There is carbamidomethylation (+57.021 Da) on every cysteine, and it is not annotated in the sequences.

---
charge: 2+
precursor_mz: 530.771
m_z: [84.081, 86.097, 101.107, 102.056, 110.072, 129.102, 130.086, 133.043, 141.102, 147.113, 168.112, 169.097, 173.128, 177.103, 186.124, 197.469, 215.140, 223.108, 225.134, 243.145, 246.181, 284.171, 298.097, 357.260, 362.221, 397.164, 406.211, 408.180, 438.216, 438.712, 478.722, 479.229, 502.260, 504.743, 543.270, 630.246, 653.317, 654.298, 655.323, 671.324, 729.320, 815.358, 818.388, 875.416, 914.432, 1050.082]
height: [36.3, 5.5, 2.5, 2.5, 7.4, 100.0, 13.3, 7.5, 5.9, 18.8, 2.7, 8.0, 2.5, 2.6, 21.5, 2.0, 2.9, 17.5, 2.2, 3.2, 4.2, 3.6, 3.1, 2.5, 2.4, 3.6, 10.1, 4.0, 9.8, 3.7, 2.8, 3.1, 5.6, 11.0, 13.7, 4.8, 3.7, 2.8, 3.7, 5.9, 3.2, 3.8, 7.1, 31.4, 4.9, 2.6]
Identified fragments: 147.11 [y1], 246.18 [y2], 406.21 [y3], 543.27 [y4], 671.32 [y5], 818.39 [y6], 875.42 [y7], 438.22 [y7++], 502.26 [y8++], 186.12 [b2], 243.15 [b3], 655.32 [b6], 815.36 [b7], 408.18 [b7++], 914.43 [b8], 129.10 [y1-H2O], 130.09 [y1-NH3], 654.30 [y5-NH3], 168.11 [b2-H2O], 169.10 [b2-NH3], 225.13 [b3-H2O], 298.10 [int HC], 397.16 [int HCV], 84.08 [immonium K-NH3], 101.11 [immonium K], 110.07 [immonium H], 133.04 [immonium C(cam)], 438.71 [y7++ M+1]
Putative peptide: GKGFQHCVK
Probability: 99%
PTMs: only the fixed ones
Elemental formula: C46H73N15O12S
Monoisotopic mass: 1059.5284 Da
Explained intensity: 81%
Precursor neutral mass: 1059.527 Da
Residues whose order the peaks leave open: none

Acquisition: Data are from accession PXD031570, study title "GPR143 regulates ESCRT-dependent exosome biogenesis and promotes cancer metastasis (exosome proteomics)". Material from Homo sapiens was analysed. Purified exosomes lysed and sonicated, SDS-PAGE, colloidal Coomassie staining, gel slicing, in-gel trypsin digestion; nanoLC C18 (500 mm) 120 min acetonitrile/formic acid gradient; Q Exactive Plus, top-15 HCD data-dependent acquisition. Conditions of this sample: strain: MCF7; material: exosomes.